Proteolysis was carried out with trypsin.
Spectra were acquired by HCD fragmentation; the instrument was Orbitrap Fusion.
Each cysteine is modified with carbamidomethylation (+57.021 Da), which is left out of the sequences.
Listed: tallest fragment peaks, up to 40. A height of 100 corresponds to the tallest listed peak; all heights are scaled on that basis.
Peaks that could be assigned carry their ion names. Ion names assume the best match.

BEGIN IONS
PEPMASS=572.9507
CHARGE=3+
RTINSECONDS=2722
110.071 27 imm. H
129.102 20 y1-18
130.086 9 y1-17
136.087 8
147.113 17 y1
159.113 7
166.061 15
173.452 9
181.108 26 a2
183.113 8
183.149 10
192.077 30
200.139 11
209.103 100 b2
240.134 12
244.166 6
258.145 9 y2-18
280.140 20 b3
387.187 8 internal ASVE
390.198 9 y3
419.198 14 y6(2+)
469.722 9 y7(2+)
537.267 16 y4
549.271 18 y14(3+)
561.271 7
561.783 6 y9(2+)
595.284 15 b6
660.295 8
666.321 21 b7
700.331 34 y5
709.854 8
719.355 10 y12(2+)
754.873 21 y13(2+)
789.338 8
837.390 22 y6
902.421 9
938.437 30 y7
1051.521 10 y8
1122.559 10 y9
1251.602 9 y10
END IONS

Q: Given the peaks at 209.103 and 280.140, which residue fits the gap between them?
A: Spacing 71.037 -> alanine (A), residue mass 71.037.

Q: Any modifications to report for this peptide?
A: Modifications to report: none.

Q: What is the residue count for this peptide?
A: 15 residues.

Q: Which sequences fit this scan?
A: AHASVEAITHYFNEK
Estimated confidence: high, 99%
Runners-up: none found